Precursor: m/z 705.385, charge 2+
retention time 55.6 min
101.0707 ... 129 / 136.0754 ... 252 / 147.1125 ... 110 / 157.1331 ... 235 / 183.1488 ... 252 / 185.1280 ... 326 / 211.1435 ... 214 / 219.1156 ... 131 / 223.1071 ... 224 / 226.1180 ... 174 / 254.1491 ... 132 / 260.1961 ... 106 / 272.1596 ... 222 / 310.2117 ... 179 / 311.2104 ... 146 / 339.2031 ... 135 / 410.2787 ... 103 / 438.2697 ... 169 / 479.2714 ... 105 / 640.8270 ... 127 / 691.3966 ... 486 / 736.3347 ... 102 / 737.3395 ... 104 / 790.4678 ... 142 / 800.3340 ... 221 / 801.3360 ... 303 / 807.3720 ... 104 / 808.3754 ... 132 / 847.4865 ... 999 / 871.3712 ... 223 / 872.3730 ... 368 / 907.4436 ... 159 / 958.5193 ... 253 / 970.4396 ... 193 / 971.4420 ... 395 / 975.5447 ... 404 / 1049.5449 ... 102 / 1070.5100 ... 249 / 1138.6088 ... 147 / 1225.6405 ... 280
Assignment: LASYQGVSSTGVIK
Certainty: very strong, 99%
Molecular formula: C62H104N16O21; Calculated monoisotopic mass: 1408.7562 Da; Bond coverage: 8 of 13; Protein match: Hypoxanthine phosphoribosyltransferase (hpt, A0A6N2VFH3); Residues: 71-84; Neutral mass: 1408.755 Da
Peak labels:
y9 847.49
y7 691.40
y10 975.54
b2 185.13
y12 1225.64
y10-NH3 958.52
imm(Y) 136.08
a2 157.13
b3 272.16
y11 1138.61
y8 790.47
b3-H2O 254.15
imm(Q) 101.07
y1 147.11
y2 260.20
y10-H2O++ 479.27
Probable second peptide in the scan: GAPIVVAGGYGM(ox)GSR/2 at m/z 704.35, with b3 226.12, b4 339.20, b5 438.27, y8 800.33, y9 871.37, y10 970.44

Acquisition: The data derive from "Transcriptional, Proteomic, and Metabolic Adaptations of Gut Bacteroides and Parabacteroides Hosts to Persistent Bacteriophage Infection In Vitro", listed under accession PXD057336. Protein cleavage by trypsin. MS2 spectra: HCD, acquired on Orbitrap Exploris 480.